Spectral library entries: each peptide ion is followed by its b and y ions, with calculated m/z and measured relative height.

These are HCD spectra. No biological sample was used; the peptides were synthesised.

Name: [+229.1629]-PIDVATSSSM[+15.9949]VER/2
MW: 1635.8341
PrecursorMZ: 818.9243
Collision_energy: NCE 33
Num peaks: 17
175.119 38 y1
304.162 4 y2
403.230 4 y3
440.307 19 b2
555.334 100 b3
654.402 17 b4
725.440 18 b5
826.487 16 b6
912.409 3 y8
913.519 5 b7
983.446 8 y9
1000.551 5 b8
1082.515 17 y10
1087.583 6 b9
1197.542 6 y11
1234.619 4 b10
1462.730 3 b12

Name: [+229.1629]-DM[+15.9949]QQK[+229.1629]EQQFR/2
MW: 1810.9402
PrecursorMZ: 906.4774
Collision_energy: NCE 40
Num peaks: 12
175.119 91 y1
322.187 24 y2
345.197 100 b1
450.246 22 y3
532.806 12 y6^2
578.305 71 y4
596.835 8 y7^2
660.865 14 y8^2
707.347 34 y5
1064.605 24 y6
1192.664 16 y7
1320.722 20 y8

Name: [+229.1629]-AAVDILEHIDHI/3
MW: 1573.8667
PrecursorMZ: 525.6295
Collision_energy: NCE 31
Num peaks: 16
269.161 6 y2
301.207 2 b1
317.669 4 y5^2
372.244 9 b2
382.190 2 y6^2
438.732 10 y7^2
471.313 9 b3
586.340 100 b4
634.331 21 y5
653.864 3 b10^2
699.424 70 b5
722.393 2 b11^2
763.373 31 y6
812.508 10 b6
876.457 11 y7
941.551 7 b7

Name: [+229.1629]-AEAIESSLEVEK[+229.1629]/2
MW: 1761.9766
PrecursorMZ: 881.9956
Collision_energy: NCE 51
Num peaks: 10
301.207 51 b1
376.276 12 y1
430.250 100 b2
501.287 55 b3
505.318 5 y2
604.387 2 y3
614.371 15 b4
743.414 11 b5
830.446 5 b6
917.478 2 b7

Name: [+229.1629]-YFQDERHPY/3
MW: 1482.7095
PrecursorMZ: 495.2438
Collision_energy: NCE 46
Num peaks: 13
182.081 9 y1
279.134 55 y2
393.234 100 b1
416.193 3 y3
534.769 10 b6^2
540.302 39 b2
572.294 4 y4
668.361 15 b3
701.337 5 y5
783.387 51 b4
816.363 2 y6
912.430 15 b5
1068.531 1 b6

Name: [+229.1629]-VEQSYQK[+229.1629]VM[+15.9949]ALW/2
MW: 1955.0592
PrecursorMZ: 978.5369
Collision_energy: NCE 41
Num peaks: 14
205.097 8 y1
318.181 4 y2
329.239 67 b1
458.281 79 b2
586.340 62 b3
661.379 100 b7^2
673.372 61 b4
710.914 60 b8^2
784.431 7 b9^2
819.950 3 b10^2
836.435 47 b5
964.494 69 b6
1120.639 4 y7
1321.752 4 b7

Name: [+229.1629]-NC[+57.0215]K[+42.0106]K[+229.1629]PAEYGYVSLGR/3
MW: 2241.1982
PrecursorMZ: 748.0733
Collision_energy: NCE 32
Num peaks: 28
175.119 28 y1
232.140 8 y2
344.213 20 b1
345.224 4 y3
432.257 13 y4
504.244 10 b2
516.307 100 b4^2
531.325 8 y5
564.834 5 b5^2
600.352 21 b6^2
606.306 2 y11^2
664.873 53 b7^2
674.349 14 b3
694.388 7 y6
746.405 19 b8^2
751.410 22 y7
774.916 42 b9^2
784.935 11 y12^2
856.448 31 b10^2
869.988 7 y13^2
905.982 15 b11^2
914.473 27 y8
949.498 15 b12^2
950.003 24 y14^2
1031.607 5 b4
1034.551 18 b14^2
1114.553 4 y10
1211.605 49 y11

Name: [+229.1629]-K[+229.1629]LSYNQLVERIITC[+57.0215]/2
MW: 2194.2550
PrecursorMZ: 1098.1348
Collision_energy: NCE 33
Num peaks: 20
179.048 24 y1
280.096 15 y2
587.428 100 b1
653.400 20 b7^2
662.365 37 y5
700.512 31 b2
702.934 36 b8^2
767.456 26 b9^2
787.544 14 b3
845.506 43 b10^2
902.048 44 b11^2
950.608 19 b4
958.590 75 b12^2
1003.560 14 y8
1009.114 89 b13^2
1064.651 14 b5
1131.619 12 y9
1495.757 25 y12
1533.904 12 b9
1608.841 29 y13

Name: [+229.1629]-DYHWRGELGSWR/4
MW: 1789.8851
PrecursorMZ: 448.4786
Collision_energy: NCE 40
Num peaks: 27
175.119 51 y1
224.619 2 y3^2
309.672 5 y5^2
323.163 4 b3^2
329.838 3 b5^3
345.197 100 b1
348.845 1 b6^3
361.198 19 y2
382.865 7 y9^3
391.859 4 b7^3
416.203 3 b4^2
428.551 4 y10^3
448.230 17 y3
480.754 6 y8^2
494.254 3 b5^2
505.252 39 y4
508.260 35 b2
522.764 3 b6^2
573.794 40 y9^2
587.286 14 b7^2
618.336 10 y5
642.323 4 y10^2
643.828 1 b8^2
645.319 18 b3
672.338 3 b9^2
747.378 1 y6
804.400 13 y7

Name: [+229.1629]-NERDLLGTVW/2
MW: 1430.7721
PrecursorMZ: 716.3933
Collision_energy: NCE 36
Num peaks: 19
205.097 43 y1
304.166 17 y2
344.213 7 b1
429.238 13 b5^2
473.256 10 b2
485.780 16 b6^2
514.290 32 b7^2
564.814 100 b8^2
614.348 48 b9^2
629.357 4 b3
688.403 1 y6
744.384 16 b4
857.468 7 b5
959.531 8 y8
970.552 10 b6
1027.573 13 b7
1088.573 8 y9
1128.621 24 b8
1227.689 8 b9

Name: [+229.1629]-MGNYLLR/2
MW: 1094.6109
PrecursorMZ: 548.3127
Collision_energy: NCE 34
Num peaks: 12
175.119 100 y1
288.203 6 y2
361.211 15 b1
401.287 3 y3
418.232 4 b2
532.275 38 b3
564.350 4 y4
678.393 3 y5
695.338 75 b4
735.415 24 y6
808.422 71 b5
921.507 33 b6

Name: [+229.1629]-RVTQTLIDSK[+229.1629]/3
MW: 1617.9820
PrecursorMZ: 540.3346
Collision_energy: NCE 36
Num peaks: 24
193.639 4 b1^2
243.174 1 b2^2
293.697 4 b3^2
346.213 1 y4^2
357.727 9 b4^2
376.276 17 y1
408.250 41 b5^2
463.308 80 y2
464.793 55 b6^2
521.335 19 b7^2
578.335 100 y3
578.848 48 b8^2
586.387 3 b3
622.364 4 b9^2
691.419 56 y4
714.446 5 b4
804.503 13 y5
815.494 14 b5
905.551 5 y6
928.578 19 b6
1041.662 3 b7
1134.657 1 y8
1156.689 7 b8
1243.721 1 b9

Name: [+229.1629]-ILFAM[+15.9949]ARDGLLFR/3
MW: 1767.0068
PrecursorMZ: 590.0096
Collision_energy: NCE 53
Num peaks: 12
175.119 96 y1
218.139 1 y3^2
322.187 17 y2
343.254 100 b1
435.271 13 y3
438.756 2 y7^2
456.338 73 b2
474.275 8 y8^2
603.407 28 b3
605.377 36 y5
674.444 12 b4
720.404 9 y6